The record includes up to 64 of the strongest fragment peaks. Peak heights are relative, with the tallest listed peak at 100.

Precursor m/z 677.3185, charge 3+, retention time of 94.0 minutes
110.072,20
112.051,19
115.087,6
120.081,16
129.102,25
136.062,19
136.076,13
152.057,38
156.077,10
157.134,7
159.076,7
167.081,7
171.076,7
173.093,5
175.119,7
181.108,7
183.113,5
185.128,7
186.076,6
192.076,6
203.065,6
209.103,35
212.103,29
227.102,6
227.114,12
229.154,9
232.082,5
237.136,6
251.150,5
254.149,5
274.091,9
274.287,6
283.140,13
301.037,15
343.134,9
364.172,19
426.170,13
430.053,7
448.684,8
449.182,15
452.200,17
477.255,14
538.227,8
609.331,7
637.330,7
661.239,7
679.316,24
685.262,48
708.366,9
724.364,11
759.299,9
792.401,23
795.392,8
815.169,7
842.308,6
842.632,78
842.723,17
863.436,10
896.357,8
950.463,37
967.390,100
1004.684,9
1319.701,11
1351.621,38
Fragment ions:
| m/z | ion |
|---|---|
| 156.077 | y1 +H |
| 227.114 | y2 +A |
| 364.172 | y3 +H |
| 477.255 | y4 +L |
| 679.316 | y6 +SD |
| 792.401 | y7 +L |
| 863.436 | y8 +A |
| 950.463 | y9 +S |
| 209.103 | b2 +AH |
| 212.103 | b4++ +VD |
| 538.227 | b5 +D |
| 685.262 | b6 +M[+15.9949] |
| 343.134 | b6++ |
| 896.357 | b8 +PN |
| 448.684 | b8++ |
| 967.390 | b9 +A |
| 1351.621 | b13 |
| 181.108 | a2 |
| 157.134 | AL-CO internal |
| 159.076 | SA internal |
| 185.128 | AL internal |
| 203.065 | SD internal |
| 237.136 | HV internal |
| 251.150 | LH internal |
| 283.140 | PNA internal |
| 110.072 | immonium H |
Likeliest peptide: AHVDDM[+15.9949]PNALSALSDLHAH
Match probability: 0.99
Mods: oxidation on M6 | Elemental formula: C85H132N26O30S | Theoretical neutral mass: 2028.9323 Da | Bond coverage: 14 of 18 | Observed mass: 2028.934 Da | Order taken from the database: A1-H2, V3-D4, P7-N8, S14-D15

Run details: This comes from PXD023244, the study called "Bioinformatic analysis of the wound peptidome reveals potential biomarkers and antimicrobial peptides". Taxonomy: Homo sapiens. The study characterizes the low molecular weight peptidome of human wound fluids (sterile acute drainage fluid after mastectomy, and dressing fluid from non-infected and infected facial skin graft wounds) to find biomarkers and antimicrobial peptides. Conditions of this sample: material: wound fluid; method: Q Exactive HF-X, label free, data-dependent acquisition. No protease was added before measurement.